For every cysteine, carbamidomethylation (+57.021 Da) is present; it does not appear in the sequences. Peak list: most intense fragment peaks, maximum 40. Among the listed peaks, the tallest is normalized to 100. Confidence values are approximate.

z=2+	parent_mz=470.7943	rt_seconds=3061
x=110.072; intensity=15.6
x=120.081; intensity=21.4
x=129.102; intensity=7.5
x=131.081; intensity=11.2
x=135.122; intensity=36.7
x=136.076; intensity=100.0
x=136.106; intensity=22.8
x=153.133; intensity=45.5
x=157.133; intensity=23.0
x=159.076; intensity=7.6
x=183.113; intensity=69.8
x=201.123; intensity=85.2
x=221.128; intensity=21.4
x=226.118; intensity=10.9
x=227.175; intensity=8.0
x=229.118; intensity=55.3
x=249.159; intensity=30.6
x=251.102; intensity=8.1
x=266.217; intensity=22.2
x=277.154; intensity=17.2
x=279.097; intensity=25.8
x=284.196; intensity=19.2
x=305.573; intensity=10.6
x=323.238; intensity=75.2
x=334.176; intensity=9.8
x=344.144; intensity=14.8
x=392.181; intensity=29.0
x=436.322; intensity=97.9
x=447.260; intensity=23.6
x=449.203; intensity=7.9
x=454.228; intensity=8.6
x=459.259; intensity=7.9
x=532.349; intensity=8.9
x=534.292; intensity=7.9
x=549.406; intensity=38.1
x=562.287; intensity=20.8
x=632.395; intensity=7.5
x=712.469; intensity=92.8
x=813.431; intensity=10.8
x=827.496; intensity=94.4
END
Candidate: LDYILGLK[+6.0201] - 0.99
Modified residues: a heavy SILAC label on K8; Elemental formula: C39[13C]6H75N9O12; Theoretical neutral mass: 939.5736 Da; Error: +0.4 ppm; Share of listed intensity explained: 75%; Bond coverage: 7 of 7; Source protein: Small ribosomal subunit protein uS4 (Rps9, Q6ZWN5); Species: Mus musculus; Order taken from the database: none
Marked peaks: y1-H2O at 135.122; imm Y at 136.076; y1-NH3 at 136.106; y1 at 153.133; a2 at 201.123; internal IL at 227.175; b2 at 229.118; internal YI-CO at 249.159; internal DY-CO at 251.102; y2 at 266.217; internal YI at 277.154; internal DY at 279.097; internal ILG at 284.196; y3 at 323.238; b3 at 392.181; y4 at 436.322; internal YILG at 447.260; y5 at 549.406; y6 at 712.469; y7 at 827.496

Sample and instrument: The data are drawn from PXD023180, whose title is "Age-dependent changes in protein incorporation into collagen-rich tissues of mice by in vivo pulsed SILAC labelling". Species sampled: Mus musculus. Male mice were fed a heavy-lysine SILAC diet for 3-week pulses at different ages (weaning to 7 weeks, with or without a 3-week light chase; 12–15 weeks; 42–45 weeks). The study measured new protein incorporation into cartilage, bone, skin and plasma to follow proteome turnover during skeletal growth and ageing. Recorded for this sample: treatment: pulsed SILAC heavy lysine diet. Protease used: trypsin. The fragments were produced by HCD.